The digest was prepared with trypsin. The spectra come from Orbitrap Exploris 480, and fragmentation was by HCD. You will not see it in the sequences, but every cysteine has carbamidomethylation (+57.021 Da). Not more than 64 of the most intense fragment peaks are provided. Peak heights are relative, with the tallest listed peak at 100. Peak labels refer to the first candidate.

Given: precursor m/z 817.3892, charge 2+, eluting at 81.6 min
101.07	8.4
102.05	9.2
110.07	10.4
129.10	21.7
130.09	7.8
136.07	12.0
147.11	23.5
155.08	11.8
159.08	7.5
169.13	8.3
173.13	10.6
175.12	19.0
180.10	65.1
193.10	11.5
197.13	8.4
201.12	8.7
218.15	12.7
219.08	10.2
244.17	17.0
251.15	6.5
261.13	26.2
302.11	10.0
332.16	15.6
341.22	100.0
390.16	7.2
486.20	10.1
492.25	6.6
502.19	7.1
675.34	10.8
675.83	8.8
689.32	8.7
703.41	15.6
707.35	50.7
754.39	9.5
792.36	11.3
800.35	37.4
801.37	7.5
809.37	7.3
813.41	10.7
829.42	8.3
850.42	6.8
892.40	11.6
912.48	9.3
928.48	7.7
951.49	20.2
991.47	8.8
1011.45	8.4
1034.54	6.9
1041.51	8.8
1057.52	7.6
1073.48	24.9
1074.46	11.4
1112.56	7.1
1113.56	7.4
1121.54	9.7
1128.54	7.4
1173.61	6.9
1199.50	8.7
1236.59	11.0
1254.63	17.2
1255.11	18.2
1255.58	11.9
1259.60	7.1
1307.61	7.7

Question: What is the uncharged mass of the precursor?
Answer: First m/z − 1.00728, then × 2: 1632.764 Da.

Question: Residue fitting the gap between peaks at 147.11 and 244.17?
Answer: They sit 97.06 apart, and that matches proline (P) (residue mass 97.05).

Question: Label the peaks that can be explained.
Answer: E immonium (102.05); y1-H2O (129.10); y1-NH3 (130.09); Y immonium (136.07); y1 (147.11); a2 (193.10); y2 (244.17); y3 (341.22); int PGMAE (486.20); y14++ (707.35); y8 (829.42); y9 (928.48); y10 (1057.52); y12 (1259.60)

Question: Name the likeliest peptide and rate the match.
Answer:
* GYPGMAEVGNM[Oxidation]GLPPK [probable, 95%]
* GYPGM[Oxidation]AEVGNMGLPPK [outside chance, 5%]

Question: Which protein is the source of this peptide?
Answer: L-arabinonate dehydratase (araD, B5ZZ34, Rhizobium leguminosarum), residues 447 to 462 (other genes whose proteins hold it: 1).

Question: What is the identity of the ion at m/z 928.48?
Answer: m/z: 928.48 | Ion: y9 | Description: the last 9 residues (VGNMGLPPK), charge 1+

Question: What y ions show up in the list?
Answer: y1, y2, y3, y8, y9, y10, y12 and y14.